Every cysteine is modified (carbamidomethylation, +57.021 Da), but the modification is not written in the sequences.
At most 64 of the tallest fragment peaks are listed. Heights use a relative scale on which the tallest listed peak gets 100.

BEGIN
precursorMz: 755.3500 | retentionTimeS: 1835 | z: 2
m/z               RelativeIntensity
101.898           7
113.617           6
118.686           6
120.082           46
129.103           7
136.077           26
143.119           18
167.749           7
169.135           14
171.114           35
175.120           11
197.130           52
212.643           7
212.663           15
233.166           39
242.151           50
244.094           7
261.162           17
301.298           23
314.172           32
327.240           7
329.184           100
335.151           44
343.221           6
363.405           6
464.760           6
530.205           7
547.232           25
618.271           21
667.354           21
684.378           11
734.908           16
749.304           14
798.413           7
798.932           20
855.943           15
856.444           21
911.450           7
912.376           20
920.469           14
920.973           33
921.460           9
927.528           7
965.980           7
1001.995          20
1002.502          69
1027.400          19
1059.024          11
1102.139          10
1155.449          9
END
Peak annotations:
- y1, 175.12
- y2, 335.15
- y4, 547.23
- y5, 618.27
- y6, 749.30
- y7, 912.38
- y8, 1027.40
- b2, 171.11
- b3, 242.15
- y4-NH3, 530.21
- a2, 143.12
- immonium Y, 136.08
Best candidate: AVALQDYMAPDCR - 99%
Modified residues: only the fixed ones | Formula: C63H100N18O21S2 | Calculated monoisotopic mass: 1508.6752 Da | Precursor error: +6.8 ppm | Intensity explained: 29% | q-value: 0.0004 | Precursor neutral mass: 1508.685 Da | Order not fixed by the main ion series: A1-V2, L4-Q5, P10-D11

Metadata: The biological material was derived from Homo sapiens. Recorded for this sample: material: explant culture medium; clinical group: normal (Collins grade 0-1); treatment: no treatment; time: pooled medium days 3-21; medium: low-glucose phenol red-free DMEM. Enzyme: trypsin. Run on Q Exactive HF-X, fragmented with HCD.